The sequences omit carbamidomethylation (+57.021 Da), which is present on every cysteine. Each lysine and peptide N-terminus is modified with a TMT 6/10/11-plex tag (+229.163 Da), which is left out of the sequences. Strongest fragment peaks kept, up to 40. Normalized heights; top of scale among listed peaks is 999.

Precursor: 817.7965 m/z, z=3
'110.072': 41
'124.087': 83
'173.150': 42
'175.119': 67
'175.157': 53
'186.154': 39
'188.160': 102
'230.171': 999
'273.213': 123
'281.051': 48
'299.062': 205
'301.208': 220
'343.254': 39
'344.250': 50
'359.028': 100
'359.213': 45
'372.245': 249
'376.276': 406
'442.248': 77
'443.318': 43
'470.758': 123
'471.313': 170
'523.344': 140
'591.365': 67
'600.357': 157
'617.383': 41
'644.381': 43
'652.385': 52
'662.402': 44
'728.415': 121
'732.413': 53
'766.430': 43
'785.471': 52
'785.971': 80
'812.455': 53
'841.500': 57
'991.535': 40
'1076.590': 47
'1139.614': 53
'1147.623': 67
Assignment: AAVEQLTEEQKNEFK - almost certain
Calculated monoisotopic mass: 2450.3625 Da | Precursor error: +2.1 ppm | Intensity explained: 62% | Bonds covered: 10 of 14 | Organism: Mus musculus | Residues whose order the peaks leave open: T7-K11
Fragment annotation: y1 at 376.276; y2 at 523.344; y3 at 652.385; y4 at 766.430; b1 at 301.208; b2 at 372.245; b3 at 471.313; b4 at 600.357; b5 at 728.415; b6 at 841.500; a1 at 273.213; a2 at 344.250; a3 at 443.318; tag ion at 230.171

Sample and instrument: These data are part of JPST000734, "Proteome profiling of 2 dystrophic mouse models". Derived from Mus musculus. Experimental condition: strain: C57BL/6 background; material: tibialis anterior muscle; health: mixed: healthy and Duchenne muscular dystrophy models; time: 16 weeks of age; multiplexed genotypes: wild type, mdx, mdx52 (3 mice each); fraction: IEF fraction 53. The protease here was trypsin. Instrument: Q Exactive, HCD.